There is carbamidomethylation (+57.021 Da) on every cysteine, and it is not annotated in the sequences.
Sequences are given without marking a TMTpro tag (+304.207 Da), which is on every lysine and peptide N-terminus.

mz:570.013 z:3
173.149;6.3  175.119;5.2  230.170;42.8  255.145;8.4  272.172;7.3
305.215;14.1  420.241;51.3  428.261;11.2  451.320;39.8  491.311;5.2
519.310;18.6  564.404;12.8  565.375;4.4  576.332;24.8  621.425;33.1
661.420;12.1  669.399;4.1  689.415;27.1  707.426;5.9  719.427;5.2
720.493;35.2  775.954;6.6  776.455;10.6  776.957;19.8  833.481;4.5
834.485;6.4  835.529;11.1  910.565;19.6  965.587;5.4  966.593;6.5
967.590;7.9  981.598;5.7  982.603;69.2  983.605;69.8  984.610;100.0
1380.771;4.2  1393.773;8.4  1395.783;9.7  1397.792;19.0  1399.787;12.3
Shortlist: {"SIVDKEGVPR": "high"}
Calculated monoisotopic mass: 1707.0176 Da
Cleavages seen: 5 of 9
Stretches of unproven order: S1-D4, K5-E6
Explained peaks: y1 at 175.119, y2-17 at 255.145, y2 at 272.172, whole tag at 305.215, y4 at 428.261, b7^2 at 669.399, b4 at 719.427

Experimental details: The sample originates from Homo sapiens. Peptides were produced with trypsin as the protease. MS/MS on Orbitrap Exploris 480, fragmentation by HCD.